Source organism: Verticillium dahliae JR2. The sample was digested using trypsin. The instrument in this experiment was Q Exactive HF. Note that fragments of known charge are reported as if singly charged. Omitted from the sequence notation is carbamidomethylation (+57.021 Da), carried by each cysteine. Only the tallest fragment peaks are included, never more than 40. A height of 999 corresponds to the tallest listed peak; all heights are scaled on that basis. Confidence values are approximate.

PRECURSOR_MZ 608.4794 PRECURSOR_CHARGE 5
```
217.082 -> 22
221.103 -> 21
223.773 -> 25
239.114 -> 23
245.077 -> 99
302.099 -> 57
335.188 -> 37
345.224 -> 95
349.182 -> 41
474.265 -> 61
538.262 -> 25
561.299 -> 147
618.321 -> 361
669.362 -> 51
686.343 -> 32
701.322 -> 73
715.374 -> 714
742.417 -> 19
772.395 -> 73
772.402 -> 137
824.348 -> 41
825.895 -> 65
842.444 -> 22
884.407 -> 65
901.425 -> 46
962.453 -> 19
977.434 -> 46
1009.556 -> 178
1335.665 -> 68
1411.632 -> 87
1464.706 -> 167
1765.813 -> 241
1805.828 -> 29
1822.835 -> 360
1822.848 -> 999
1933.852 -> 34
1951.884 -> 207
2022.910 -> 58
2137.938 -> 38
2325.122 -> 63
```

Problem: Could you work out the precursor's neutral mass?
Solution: From (m/z − 1.00728) × 5 we get 3037.361 Da.

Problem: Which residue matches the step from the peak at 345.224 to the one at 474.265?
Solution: Gap: 129.041 | Match: glutamate (E) | Residue mass: 129.043

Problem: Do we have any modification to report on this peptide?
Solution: No, none.

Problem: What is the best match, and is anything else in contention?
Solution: KQHEEGDIRLEEWDGEADEGPGSEGLR
Confidence in the match: very high

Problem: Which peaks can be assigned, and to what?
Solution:
* 715.37 = y7
* 618.32 = y6
* 1822.84 = b15
* 1765.81 = b14
* 1951.88 = b16
* 1464.71 = b12
* 561.30 = y5
* 245.08 = DE internal
* 345.22 = y3
* 772.40 = y8
* 701.32 = y19+++
* 1335.67 = b11
* 884.41 = y9-NH3
* 825.90 = b13++
* 474.27 = y4
* 2022.91 = b17
* 302.10 = EGD internal
* 349.18 = y7-H2O++
* 824.35 = b7
* 2137.94 = b18
* 1933.85 = b16-H2O
* 538.26 = b9-H2O++
* 217.08 = SE internal

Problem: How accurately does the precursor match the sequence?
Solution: With a calculated m/z of 608.4803, the error comes to -1.4 ppm.

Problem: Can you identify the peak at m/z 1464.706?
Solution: That peak, m/z 1464.706, is b12: the first 12 residues (KQHEEGDIRLEE), charge 1+.